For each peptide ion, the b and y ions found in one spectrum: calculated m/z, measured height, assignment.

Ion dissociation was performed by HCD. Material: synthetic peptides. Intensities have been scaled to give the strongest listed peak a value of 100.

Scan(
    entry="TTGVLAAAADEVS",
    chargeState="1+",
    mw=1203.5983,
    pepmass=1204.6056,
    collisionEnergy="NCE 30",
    peakList=[
    (260.1241, 20, "b3"),
    (359.1925, 51, "b4"),
    (472.2766, 23, "b5"),
    (543.3137, 53, "b6"),
    (614.3508, 100, "b7"),
    (685.3879, 53, "b8"),
    (756.4250, 34, "b9"),
    (871.4520, 34, "b10"),
    (1000.4946, 40, "b11")
]
)

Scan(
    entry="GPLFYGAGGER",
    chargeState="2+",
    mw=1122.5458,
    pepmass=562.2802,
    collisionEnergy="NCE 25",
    peakList=[
    (155.0815, 36, "b2"),
    (175.1190, 3, "y1"),
    (268.1656, 41, "b3"),
    (361.1830, 2, "y3"),
    (415.2340, 20, "b4"),
    (418.2045, 13, "y4"),
    (428.7010, 2, "y8^2+"),
    (485.2431, 2, "y9^2+"),
    (489.2416, 9, "y5"),
    (533.7695, 9, "y10^2+"),
    (546.2631, 77, "y6"),
    (578.2973, 16, "b5"),
    (635.3188, 2, "b6"),
    (706.3559, 3, "b7"),
    (709.3264, 100, "y7"),
    (856.3948, 65, "y8"),
    (969.4789, 18, "y9")
]
)

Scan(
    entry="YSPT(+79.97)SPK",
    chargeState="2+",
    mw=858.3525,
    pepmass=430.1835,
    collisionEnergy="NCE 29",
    peakList=[
    (147.1128, 10, "y1"),
    (244.1656, 39, "y2"),
    (251.1026, 80, "b2"),
    (305.1358, 100, "y5^2+"),
    (331.1976, 29, "y3"),
    (348.6518, 7, "y6^2+"),
    (512.2116, 4, "y4"),
    (609.2643, 14, "y5"),
    (696.2964, 37, "y6")
]
)

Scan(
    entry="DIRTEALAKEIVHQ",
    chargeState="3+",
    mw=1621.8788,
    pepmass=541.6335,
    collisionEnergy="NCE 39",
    peakList=[
    (147.0764, 40, "y1"),
    (229.1183, 9, "b2"),
    (284.1353, 80, "y2"),
    (308.1585, 5, "b5^2+"),
    (343.6770, 6, "b6^2+"),
    (377.2163, 9, "y6^2+"),
    (383.2037, 20, "y3"),
    (385.2194, 9, "b3"),
    (400.2191, 2, "b7^2+"),
    (412.7349, 5, "y7^2+"),
    (486.2671, 5, "b4"),
    (496.2878, 14, "y4"),
    (499.7851, 3, "b9^2+"),
    (504.7955, 2, "y9^2+"),
    (564.3064, 54, "b10^2+"),
    (569.3168, 2, "y10^2+"),
    (615.3097, 53, "b5"),
    (620.8484, 27, "b11^2+"),
    (625.3304, 30, "y5"),
    (670.3826, 13, "b12^2+"),
    (686.3468, 100, "b6"),
    (738.9121, 9, "b13^2+"),
    (753.4254, 17, "y6"),
    (754.4332, 6, "y13^2+"),
    (799.4308, 66, "b7"),
    (824.4625, 12, "y7"),
    (870.4680, 63, "b8"),
    (998.5629, 9, "b9"),
    (1127.6055, 4, "b10")
]
)